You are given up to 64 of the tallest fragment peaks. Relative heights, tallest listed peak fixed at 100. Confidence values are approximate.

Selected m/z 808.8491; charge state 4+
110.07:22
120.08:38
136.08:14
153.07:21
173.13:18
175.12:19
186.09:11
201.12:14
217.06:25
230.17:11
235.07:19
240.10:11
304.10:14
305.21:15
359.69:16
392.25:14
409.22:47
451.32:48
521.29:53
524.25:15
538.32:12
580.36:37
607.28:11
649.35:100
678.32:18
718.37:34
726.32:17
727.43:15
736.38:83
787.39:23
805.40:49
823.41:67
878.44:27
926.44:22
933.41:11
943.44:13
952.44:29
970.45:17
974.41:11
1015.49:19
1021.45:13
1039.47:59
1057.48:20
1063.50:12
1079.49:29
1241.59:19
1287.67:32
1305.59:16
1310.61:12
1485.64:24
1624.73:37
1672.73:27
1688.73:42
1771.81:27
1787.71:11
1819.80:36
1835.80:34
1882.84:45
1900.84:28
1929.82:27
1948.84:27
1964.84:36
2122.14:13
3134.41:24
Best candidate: [TMTpro]-SEQSSM[Oxidation]SIEFGQES[Phospho]PEH[Oxidation]SLAMDFSR (possible); [TMTpro]-SEQSSM[Oxidation]SIEFGQES[Phospho]PEHSLAM[Oxidation]DFSR (possible); [TMTpro]-SEQSSM[Oxidation]SIEFGQES[Phospho]P[Oxidation]EHSLAMDFSR (unlikely)
From protein: Microtubule-associated protein 1B (Map1b, P15205)
Explained peaks under the best match:
ion	m/z
y1	175.12
y3	409.22
y4	524.25
y6	726.32
y8	926.44
y9	1079.49
y11	1305.59
b1	392.25
b2	521.29
b3	649.35
b4	736.38
b5	823.41
b6	970.45
b7	1057.48
y15-H3PO4	1688.73
y16-H3PO4	1835.80
y17-H3PO4	1964.84
b4-H2O	718.37
b5-H2O	805.40
b6-H2O	952.44
b7-H2O	1039.47
int(SI-CO)	173.13
int(GQ)	186.09
int(SI)	201.12
int(SM[Oxidation]-H2O)	217.06
int(SM[Oxidation])	235.07
immonium H	110.07
immonium F	120.08
intact tag	305.21

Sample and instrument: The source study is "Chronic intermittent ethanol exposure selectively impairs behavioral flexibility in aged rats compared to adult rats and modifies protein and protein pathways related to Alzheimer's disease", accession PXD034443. Biological source: Rattus norvegicus. Sample conditions: material: hippocampus; time: young adult (8 weeks old at start); extract: phosphopeptide enrichment; tmt mix: ethanol gavage and water gavage rats; fraction: 10. Digestion was done with trypsin. Instrument | Q Exactive HF.